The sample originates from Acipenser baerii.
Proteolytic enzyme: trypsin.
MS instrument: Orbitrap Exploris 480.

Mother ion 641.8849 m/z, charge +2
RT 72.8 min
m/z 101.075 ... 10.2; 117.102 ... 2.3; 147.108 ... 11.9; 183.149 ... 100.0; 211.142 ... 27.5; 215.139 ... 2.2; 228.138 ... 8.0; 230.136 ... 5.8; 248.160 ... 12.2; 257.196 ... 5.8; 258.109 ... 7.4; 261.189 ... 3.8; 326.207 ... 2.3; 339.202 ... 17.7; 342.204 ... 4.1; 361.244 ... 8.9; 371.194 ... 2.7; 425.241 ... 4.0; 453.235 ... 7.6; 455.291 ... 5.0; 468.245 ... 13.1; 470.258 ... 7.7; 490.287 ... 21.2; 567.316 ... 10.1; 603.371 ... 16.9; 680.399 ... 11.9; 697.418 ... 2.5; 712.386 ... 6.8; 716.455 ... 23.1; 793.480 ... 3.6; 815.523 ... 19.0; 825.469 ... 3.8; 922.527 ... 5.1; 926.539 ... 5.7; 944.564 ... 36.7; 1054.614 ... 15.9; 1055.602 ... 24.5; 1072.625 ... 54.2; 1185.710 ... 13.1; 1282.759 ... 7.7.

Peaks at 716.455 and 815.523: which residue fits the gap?
That is a gap of 99.068, so it matches valine (V) (residue mass 99.068).

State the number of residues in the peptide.
11 residues long.

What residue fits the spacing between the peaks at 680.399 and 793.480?
Here the gap is 113.081, a match for leucine or isoleucine (L/I) with its residue mass of 113.084.

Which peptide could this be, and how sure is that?
PIQEVLIELTK
Certainty: 0.99
Close rivals: -

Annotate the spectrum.
| m/z | ion |
|---|---|
| 183.149 | a(2)+ |
| 1072.625 | y(9)+ |
| 944.564 | y(8)+ |
| 211.142 | b(2)+ |
| 1055.602 | y(9)-NH3+ |
| 716.455 | y(6)+ |
| 490.287 | y(4)+ |
| 815.523 | y(7)+ |
| 339.202 | b(3)+ |
| 603.371 | y(5)+ |
| 1054.614 | y(9)-H2O+ |
| 1185.710 | y(10)+ |
| 468.245 | b(4)+ |
| 248.160 | y(2)+ |
| 680.399 | b(6)+ |
| 567.316 | b(5)+ |
| 361.244 | y(3)+ |
| 1282.759 | p+ |
| 470.258 | internal IQEV |
| 258.109 | internal QE |
| 922.527 | b(8)+ |
| 342.204 | internal EVL |
| 793.480 | b(7)+ |
| 371.194 | internal IQE |
| 215.139 | internal LT |

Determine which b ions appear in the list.
b2, b3, b4, b5, b6, b7 and b8.